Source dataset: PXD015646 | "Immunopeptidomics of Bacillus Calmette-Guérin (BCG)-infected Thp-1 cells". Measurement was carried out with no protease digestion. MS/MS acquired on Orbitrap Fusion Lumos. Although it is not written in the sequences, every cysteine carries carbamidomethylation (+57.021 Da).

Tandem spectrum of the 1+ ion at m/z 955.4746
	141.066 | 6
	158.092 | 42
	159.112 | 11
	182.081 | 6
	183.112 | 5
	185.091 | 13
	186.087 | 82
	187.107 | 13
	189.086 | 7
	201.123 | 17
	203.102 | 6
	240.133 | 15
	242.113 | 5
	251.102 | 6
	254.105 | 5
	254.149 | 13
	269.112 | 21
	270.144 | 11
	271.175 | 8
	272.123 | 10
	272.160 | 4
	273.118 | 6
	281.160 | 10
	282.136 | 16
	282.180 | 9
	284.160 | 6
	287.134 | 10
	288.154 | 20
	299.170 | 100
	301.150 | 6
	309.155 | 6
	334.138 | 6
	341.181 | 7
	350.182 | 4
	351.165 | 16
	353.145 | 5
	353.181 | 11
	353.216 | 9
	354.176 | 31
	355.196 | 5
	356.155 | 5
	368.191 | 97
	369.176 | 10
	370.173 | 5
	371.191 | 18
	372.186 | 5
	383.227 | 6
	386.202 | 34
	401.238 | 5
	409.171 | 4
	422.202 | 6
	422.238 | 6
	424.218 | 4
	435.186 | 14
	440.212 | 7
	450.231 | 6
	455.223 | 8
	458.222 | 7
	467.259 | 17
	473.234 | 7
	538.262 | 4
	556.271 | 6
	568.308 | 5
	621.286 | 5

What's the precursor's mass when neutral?
The calculation (m/z − 1.00728) × 1 returns 954.467 Da.

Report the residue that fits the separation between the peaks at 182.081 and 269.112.
The step is 87.031; serine (S) has residue mass 87.032 and matches it.

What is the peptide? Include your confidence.
NAISVTTSY
Chance of being right: 0.99

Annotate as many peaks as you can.
182.081 [y1], 269.112 [y2], 186.087 [b2], 299.170 [b3], 386.202 [b4], 251.102 [y2-H2O], 368.191 [b4-H2O], 369.176 [b4-NH3], 467.259 [b5-H2O], 568.308 [b6-H2O], 158.092 [a2], 271.175 [a3], 159.112 [int SV-CO], 183.112 [int IS-H2O], 185.091 [int TT-H2O], 187.107 [int SV], 189.086 [int TS], 201.123 [int IS], 203.102 [int TT], 254.149 [int AIS-H2O], 270.144 [int SVT-H2O], 272.160 [int AIS], 288.154 [int SVT], 401.238 [int ISVT]

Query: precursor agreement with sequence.
That is an error of +1.6 ppm, since the calculated m/z is 955.4731.

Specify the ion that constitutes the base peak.
m/z 299.170 is identified as b3, representing the first 3 residues (NAI), charge 1+.